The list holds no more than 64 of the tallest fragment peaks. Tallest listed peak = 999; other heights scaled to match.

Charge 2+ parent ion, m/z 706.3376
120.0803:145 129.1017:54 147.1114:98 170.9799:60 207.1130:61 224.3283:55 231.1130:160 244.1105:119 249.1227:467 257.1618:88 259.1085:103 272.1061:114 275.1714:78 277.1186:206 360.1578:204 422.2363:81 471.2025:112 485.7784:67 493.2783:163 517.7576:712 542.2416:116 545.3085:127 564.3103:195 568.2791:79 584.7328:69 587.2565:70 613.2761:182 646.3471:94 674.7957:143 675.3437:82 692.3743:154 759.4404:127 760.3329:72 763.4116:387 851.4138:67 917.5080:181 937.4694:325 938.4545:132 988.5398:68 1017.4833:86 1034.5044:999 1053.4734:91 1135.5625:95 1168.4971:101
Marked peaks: {"1034.5044": "y9", "517.7576": "y9^2", "249.1227": "a2", "763.4116": "y7", "937.4694": "y8", "277.1186": "b2", "360.1578": "b3-18", "564.3103": "y5", "613.2761": "int(PC(pam)AQAA)", "493.2783": "y4", "692.3743": "y6", "120.0803": "immonium F", "244.1105": "int(PC(pam)-28)", "542.2416": "int(PC(pam)AQA)", "272.1061": "int(PC(pam))", "471.2025": "int(PC(pam)AQ)", "259.1085": "b2-18", "147.1114": "y1", "1135.5625": "y10", "257.1618": "y2-18", "1017.4833": "y9-17", "675.3437": "y6-17", "422.2363": "y3", "568.2791": "y10^2", "275.1714": "y2", "129.1017": "y1-18"}
Call: EFTPC(pam)AQAAFQK
ID confidence: 90%
Modified residues: propionamide on C5
Monoisotopic mass: 1410.6602 Da
Mass error: +0.3 ppm
Backbone bonds with an ion: 10 of 11
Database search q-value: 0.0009

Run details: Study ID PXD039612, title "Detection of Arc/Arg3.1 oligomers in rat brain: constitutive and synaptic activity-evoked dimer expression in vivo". Origin (species): Rattus norvegicus. The protease used was trypsin. The instrument in this experiment was Orbitrap Exploris 480; ions were fragmented by HCD.